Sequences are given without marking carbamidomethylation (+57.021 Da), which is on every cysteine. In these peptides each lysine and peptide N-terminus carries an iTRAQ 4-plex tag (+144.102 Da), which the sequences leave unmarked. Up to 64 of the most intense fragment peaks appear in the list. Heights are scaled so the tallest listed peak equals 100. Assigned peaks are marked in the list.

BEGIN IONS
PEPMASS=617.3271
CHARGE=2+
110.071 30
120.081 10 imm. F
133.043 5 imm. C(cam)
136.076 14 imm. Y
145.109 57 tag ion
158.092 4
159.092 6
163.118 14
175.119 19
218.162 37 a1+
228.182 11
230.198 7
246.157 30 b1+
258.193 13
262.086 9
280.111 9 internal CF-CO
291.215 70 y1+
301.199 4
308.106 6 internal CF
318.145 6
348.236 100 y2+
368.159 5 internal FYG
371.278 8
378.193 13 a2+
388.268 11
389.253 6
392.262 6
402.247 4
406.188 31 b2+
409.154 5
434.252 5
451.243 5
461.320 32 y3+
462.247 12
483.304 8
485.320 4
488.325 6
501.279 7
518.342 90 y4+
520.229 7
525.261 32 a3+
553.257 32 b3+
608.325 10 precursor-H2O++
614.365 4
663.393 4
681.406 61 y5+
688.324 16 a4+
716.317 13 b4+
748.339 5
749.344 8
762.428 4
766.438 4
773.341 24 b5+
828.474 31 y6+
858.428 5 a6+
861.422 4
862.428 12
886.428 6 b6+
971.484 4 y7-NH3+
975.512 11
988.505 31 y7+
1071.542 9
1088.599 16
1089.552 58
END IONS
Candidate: TCFYGLGK
Match probability: 0.99
Chemical formula: C51[13C]6H88N12[15N]2O14S | Precursor mass error: -5.7 ppm | Intensity explained: 68% | Bond coverage: 7 of 7 | Organism: Mus musculus | Neutral mass: 1232.640 Da | Order not shown by the fragments: none

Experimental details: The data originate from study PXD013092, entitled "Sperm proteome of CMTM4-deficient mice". The sample was taken from Mus musculus. Sample conditions: material: sperm; itraq mix: Cmtm4 knockout and wild type. The proteins were cleaved with trypsin. Spectra from Q Exactive.